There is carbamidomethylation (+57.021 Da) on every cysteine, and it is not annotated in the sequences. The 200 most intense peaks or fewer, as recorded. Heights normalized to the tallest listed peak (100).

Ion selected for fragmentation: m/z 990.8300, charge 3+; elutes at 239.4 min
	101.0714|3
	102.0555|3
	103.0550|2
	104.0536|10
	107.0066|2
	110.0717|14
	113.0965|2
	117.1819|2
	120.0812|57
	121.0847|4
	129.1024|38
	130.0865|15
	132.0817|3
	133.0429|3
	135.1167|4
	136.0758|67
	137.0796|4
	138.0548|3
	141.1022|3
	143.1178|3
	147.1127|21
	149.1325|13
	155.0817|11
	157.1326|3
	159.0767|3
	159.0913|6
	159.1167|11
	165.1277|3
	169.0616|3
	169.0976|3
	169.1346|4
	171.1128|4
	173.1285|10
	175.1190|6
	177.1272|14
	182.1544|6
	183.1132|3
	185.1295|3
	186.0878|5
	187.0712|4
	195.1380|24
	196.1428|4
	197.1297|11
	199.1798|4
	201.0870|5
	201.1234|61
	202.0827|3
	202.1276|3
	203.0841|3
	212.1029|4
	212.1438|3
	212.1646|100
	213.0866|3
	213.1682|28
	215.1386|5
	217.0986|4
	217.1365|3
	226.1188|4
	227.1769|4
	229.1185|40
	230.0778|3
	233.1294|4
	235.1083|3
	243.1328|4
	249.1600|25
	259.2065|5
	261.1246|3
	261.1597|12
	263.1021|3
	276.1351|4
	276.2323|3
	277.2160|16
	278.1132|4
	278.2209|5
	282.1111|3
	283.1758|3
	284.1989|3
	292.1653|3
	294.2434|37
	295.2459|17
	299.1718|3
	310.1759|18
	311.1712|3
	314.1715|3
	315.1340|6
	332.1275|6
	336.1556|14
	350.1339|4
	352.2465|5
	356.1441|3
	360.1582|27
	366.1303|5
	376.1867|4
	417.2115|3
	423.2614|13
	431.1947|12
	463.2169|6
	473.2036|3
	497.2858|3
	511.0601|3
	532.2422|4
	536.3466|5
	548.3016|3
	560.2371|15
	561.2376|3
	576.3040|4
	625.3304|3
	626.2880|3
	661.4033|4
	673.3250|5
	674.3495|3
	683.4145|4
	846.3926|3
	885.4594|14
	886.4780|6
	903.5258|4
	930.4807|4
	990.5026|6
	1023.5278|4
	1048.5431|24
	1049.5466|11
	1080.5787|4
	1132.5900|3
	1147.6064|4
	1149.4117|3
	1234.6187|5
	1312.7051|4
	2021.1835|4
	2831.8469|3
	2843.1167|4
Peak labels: y1 +K at 147.11, y2 +Y at 310.18, y3 +L at 423.26, y4 +L at 536.35, y5 +F at 683.41, y7 +SD at 885.46, y8 +Y at 1048.54, y9 +V at 1147.61, y10 +S at 1234.62, b2 +DI at 229.12, b3 +M at 360.16, b4 +A at 431.19, b5 +E at 560.24, b6 +I at 673.33, y1-18 at 129.10, y1-17 at 130.09, y2-18 at 292.17, a2 at 201.12, a5 at 532.24, internal-GP at 155.08, internal-EG-28 at 159.08, internal-EG-18 at 169.06, internal-PV-28 at 169.13, internal-EG at 187.07, internal-PV at 197.13, internal-LL-28 at 199.18, internal-AE at 201.09, internal-MA at 203.08, internal-EI-28 at 215.14, internal-FS-18 at 217.10, internal-LL at 227.18, internal-FS at 235.11, internal-EI at 243.13, internal-FL at 261.16, internal-DF at 263.10, internal-GAF at 276.14, internal-AEI at 314.17, internal-MAE at 332.13, internal-SDF at 350.13, internal-YSD at 366.13, internal-DFL at 376.19, internal-SDFL at 463.22, immonium E at 102.06, immonium M at 104.05, immonium F at 120.08, immonium Y at 136.08, immonium F iso1 at 121.08, immonium Y iso1 at 137.08, a2 iso1 at 202.13, b5 iso1 at 561.24, y8 iso1 at 1049.55
Sequence: DIMAEIYKNGPVEGAFSVYSDFLLYK as its M+1 isotope
How sure: 0.85
Monoisotopic mass: 2968.4568 Da
Intensity explained: 52%
Backbone bonds with an ion: 14 of 25
Residues the ladder does not order: D1-I2, Y7-F16, S20-D21

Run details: Source organism: Homo sapiens. Sample conditions: material: primary fibroblasts; treatment: untreated control; extract: cytoplasmic fraction; method: LC-MS/MS data-dependent, Q Exactive, label-free. Protein cleavage by trypsin. Fragmentation type: HCD.